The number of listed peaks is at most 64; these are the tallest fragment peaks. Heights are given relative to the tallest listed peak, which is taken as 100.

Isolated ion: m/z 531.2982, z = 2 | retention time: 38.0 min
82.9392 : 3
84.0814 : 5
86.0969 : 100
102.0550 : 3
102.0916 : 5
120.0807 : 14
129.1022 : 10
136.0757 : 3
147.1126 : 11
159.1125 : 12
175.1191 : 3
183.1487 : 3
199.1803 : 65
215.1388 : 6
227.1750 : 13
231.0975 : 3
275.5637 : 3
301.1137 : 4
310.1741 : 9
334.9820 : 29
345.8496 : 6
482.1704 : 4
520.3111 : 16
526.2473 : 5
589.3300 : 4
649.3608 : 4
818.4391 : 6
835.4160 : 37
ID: LIADEPIYK
Conf.: high
Modifications: none; Chemical formula: C50H80N10O15; Theoretical neutral mass: 1060.5805 Da; Error: +1.3 ppm; Intensity explained: 72%; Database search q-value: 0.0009; Source protein: Pre-mRNA-processing protein PRP40 (PRP40, P33203); Residues: 230-238; Taxon: Saccharomyces cerevisiae
Annotation:
84.0814: imm K-17
86.0969: imm L/I
102.0550: imm E
129.1022: y1-18
136.0757: imm Y
147.1126: y1
199.1803: a2
227.1750: b2
310.1741: y2
520.3111: y4
649.3608: y5
835.4160: y7

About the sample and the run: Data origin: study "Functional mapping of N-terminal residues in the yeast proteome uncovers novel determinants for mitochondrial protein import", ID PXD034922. The origin of the sample is Saccharomyces cerevisiae. Conditions of this sample: strain: BY4741; material: cells; genotype: NAT3-protein A tagged; treatment: bait Nat3p (NatB); extract: IgG affinity purification of translating ribosomes (sel-TRAP). enzyme=trypsin. Measured on Q Exactive (HCD).